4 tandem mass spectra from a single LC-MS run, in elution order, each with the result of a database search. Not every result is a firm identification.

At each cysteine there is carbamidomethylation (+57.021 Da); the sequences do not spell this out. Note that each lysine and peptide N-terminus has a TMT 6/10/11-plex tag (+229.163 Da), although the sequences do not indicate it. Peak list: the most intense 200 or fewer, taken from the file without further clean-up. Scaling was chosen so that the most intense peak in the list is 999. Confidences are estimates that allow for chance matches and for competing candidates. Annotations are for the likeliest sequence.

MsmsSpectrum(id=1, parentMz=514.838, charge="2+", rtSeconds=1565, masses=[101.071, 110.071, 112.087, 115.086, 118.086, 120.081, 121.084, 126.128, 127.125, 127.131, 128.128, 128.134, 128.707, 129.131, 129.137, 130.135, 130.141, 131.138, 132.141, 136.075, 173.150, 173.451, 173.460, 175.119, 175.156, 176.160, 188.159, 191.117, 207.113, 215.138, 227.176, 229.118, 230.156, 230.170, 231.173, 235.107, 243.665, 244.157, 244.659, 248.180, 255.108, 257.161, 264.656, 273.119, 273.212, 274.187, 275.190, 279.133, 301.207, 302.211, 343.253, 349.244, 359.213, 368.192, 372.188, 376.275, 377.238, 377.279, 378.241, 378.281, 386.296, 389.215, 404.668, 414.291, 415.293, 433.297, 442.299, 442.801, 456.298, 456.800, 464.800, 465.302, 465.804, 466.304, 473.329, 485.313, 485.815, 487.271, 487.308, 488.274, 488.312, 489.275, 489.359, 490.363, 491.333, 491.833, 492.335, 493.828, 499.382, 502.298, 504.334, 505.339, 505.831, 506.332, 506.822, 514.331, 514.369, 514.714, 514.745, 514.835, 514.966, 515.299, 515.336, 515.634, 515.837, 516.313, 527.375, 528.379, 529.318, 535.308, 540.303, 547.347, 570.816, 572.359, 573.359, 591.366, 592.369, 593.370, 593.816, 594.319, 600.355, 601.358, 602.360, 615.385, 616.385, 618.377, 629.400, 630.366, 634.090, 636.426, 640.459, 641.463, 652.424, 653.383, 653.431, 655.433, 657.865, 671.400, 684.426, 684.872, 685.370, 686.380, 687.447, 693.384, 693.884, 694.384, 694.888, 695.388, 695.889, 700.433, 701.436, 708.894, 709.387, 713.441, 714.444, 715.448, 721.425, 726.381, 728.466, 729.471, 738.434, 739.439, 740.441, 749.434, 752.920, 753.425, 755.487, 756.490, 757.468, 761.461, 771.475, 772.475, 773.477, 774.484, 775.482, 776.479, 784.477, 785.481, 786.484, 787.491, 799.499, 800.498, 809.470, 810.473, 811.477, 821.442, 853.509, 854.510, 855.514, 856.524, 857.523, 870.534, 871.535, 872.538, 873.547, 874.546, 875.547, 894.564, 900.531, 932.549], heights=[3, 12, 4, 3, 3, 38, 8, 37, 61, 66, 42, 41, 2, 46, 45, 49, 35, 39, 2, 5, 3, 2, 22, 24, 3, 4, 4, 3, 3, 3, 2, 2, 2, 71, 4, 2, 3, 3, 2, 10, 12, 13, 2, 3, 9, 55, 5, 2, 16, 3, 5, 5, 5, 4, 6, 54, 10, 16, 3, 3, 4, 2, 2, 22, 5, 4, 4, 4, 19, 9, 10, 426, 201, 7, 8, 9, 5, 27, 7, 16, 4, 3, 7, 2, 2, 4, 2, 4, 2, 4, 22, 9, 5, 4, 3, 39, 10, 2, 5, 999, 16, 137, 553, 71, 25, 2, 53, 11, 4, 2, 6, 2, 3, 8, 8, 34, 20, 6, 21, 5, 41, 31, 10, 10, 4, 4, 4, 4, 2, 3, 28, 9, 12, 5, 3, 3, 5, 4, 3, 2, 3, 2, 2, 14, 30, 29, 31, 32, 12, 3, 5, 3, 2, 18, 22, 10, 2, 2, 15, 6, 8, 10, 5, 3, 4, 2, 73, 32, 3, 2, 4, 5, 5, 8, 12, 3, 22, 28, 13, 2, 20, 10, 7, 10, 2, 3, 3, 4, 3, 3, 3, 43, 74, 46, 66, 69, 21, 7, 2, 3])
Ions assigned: none
Top candidate: no peptide assigned

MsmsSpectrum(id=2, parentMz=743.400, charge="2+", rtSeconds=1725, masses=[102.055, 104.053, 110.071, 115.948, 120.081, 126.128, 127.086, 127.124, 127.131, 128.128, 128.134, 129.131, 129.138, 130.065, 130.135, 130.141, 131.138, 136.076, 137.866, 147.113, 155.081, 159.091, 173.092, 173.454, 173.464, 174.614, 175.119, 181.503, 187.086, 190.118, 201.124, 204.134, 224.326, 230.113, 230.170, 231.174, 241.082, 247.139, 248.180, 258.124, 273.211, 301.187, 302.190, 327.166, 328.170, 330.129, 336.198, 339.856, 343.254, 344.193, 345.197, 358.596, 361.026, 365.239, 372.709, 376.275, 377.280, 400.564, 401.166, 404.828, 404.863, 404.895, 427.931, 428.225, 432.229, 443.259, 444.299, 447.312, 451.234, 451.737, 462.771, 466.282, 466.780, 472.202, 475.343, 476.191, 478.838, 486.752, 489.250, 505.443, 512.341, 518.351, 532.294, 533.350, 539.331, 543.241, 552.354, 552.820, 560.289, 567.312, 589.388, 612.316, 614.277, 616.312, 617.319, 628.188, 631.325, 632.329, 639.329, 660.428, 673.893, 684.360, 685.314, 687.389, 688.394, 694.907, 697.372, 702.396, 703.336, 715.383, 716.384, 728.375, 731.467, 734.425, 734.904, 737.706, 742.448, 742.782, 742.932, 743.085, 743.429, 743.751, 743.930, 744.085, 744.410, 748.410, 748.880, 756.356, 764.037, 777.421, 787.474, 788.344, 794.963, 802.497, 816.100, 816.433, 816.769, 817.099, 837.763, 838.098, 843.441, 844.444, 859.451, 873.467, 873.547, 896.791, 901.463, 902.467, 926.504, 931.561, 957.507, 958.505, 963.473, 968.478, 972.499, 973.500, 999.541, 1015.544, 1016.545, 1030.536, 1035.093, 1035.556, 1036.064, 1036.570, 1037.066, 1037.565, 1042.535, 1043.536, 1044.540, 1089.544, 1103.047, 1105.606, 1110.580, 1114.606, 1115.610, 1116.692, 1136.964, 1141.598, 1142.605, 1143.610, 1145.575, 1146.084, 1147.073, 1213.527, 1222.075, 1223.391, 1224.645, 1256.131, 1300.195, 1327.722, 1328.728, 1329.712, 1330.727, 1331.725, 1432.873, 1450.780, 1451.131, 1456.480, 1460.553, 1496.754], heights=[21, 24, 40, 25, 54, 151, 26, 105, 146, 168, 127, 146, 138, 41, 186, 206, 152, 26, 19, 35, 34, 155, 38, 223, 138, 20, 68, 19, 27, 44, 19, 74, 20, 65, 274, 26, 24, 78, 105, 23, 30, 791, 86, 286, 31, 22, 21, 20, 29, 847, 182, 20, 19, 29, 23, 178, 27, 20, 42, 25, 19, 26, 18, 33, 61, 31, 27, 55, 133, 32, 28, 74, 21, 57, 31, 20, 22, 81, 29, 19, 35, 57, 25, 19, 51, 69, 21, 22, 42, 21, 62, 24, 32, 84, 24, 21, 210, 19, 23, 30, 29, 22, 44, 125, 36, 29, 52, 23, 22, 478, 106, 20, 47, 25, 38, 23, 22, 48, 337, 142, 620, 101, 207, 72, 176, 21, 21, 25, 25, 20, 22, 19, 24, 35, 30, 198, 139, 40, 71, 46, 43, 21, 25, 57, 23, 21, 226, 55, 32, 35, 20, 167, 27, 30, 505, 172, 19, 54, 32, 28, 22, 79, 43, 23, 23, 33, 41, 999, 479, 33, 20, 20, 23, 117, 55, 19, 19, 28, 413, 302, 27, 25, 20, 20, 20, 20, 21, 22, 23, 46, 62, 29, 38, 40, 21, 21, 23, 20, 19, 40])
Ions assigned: none
Top candidate: not identified

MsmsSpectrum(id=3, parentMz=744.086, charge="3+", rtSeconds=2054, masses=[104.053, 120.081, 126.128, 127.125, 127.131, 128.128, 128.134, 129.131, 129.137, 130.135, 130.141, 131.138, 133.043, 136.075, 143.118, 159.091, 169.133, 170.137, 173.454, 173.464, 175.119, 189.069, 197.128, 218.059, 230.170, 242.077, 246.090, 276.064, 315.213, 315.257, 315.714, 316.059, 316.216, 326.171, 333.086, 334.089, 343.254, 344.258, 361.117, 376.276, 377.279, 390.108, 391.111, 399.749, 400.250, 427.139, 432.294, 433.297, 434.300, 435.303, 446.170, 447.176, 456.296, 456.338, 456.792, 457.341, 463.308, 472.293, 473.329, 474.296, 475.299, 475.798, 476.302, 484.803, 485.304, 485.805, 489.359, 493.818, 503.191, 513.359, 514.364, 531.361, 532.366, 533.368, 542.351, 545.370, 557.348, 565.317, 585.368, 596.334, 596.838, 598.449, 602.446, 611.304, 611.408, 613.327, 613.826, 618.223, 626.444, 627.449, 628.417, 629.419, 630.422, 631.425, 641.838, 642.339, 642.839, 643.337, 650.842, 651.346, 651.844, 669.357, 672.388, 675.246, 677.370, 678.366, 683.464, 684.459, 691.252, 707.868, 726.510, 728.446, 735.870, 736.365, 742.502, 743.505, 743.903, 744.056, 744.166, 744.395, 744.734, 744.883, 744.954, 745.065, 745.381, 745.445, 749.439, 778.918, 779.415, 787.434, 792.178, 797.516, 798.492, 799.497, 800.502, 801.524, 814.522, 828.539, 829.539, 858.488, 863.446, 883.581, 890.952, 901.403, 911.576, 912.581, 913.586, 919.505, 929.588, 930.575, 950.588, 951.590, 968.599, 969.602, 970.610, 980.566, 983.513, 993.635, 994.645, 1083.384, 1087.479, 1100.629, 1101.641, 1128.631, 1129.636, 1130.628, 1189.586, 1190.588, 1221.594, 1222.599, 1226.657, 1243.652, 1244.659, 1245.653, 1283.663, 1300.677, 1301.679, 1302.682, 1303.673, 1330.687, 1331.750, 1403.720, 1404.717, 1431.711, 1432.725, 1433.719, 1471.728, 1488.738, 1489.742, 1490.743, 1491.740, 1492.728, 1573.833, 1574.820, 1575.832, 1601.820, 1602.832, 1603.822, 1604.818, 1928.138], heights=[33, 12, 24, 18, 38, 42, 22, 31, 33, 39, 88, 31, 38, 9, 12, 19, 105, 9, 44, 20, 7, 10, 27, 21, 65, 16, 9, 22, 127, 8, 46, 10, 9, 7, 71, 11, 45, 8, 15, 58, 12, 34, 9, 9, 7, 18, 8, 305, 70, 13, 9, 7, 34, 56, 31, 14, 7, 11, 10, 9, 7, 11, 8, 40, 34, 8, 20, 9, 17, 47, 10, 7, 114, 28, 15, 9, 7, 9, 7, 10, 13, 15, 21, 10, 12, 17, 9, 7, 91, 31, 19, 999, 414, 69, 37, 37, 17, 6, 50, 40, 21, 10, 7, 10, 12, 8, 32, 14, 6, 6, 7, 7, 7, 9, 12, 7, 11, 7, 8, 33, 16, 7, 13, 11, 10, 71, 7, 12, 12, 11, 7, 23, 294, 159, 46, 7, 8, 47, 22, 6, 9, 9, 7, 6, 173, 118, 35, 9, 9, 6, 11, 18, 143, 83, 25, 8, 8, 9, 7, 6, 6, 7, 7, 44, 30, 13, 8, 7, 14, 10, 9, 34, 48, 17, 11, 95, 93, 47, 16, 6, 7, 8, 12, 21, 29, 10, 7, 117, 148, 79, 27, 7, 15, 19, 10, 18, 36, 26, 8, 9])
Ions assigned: none
Top candidate: no peptide assigned

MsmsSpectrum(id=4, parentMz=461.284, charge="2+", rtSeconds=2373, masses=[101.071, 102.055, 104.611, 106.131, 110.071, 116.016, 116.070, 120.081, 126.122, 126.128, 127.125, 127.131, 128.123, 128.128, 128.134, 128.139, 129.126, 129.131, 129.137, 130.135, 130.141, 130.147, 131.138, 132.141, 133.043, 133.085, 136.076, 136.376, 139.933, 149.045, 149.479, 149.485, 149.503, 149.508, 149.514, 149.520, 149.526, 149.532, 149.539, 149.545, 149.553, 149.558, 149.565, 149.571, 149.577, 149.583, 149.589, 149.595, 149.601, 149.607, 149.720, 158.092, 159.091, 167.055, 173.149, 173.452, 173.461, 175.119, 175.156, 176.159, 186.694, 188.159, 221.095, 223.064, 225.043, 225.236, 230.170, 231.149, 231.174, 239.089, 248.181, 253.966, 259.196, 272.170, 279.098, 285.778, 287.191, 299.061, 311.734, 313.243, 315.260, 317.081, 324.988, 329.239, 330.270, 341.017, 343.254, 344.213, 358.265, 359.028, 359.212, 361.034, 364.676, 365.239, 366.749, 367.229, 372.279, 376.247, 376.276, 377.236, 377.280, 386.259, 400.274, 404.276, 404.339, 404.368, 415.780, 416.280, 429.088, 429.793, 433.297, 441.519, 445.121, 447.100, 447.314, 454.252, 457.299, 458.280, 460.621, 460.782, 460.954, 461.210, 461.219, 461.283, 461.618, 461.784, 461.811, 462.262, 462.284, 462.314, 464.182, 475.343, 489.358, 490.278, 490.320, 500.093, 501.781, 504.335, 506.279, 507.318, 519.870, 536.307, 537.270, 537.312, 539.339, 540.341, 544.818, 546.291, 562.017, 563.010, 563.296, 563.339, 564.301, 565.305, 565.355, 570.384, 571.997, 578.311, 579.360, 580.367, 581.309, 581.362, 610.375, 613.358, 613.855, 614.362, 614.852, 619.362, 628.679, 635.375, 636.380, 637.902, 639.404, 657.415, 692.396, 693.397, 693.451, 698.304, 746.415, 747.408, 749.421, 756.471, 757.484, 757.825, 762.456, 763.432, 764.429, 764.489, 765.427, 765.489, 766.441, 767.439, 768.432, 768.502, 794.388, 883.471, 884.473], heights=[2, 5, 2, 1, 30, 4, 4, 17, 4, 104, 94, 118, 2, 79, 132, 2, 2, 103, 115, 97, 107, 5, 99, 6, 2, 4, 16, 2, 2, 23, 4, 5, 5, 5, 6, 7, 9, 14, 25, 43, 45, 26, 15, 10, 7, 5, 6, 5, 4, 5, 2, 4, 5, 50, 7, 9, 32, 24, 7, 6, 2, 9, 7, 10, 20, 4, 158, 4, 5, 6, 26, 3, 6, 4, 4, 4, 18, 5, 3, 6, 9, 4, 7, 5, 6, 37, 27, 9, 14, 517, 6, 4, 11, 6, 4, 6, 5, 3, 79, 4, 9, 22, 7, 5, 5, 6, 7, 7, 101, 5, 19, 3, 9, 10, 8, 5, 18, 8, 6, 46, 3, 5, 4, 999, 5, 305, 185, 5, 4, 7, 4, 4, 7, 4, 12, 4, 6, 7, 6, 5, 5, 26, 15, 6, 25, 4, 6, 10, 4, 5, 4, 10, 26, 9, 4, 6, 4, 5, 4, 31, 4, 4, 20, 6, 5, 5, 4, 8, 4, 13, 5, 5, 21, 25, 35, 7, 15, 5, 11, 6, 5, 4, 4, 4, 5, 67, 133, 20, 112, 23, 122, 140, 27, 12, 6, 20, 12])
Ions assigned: none
Top candidate: no reliable match

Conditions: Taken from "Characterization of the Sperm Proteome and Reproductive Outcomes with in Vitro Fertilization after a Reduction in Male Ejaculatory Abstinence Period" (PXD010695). Sample source (organism): Homo sapiens. The sample: material: sperm from semen; clinical group: normal. Digested with trypsin. Instrument: Orbitrap Fusion, HCD.